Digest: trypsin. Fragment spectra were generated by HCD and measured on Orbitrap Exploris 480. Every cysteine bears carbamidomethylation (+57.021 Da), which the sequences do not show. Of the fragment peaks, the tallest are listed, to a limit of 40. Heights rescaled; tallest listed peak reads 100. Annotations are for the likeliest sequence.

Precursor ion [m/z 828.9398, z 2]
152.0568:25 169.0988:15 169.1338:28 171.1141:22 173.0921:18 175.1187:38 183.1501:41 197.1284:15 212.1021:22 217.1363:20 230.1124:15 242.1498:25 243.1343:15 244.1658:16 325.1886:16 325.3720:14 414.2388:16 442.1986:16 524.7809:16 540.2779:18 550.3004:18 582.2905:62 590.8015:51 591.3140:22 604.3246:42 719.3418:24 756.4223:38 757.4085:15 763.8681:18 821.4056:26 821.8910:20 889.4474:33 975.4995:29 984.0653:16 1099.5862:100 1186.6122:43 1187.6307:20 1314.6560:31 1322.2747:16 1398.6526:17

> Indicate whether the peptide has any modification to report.
Modifications to report: none.

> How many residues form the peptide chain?
Residue count: 17.

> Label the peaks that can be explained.
1099.5862 y10, 1186.6122 y11, 604.3246 y5, 175.1187 y1, 889.4474 y8, 242.1498 b3, 719.3418 y6, 171.1141 b2, 212.1021 int(GAT-18), 550.3004 y10^2, 540.2779 b7-18, 325.1886 b4-18, 230.1124 int(GAT)

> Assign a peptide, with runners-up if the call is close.
#1 LGATGASPIAVDGLCVR - 99%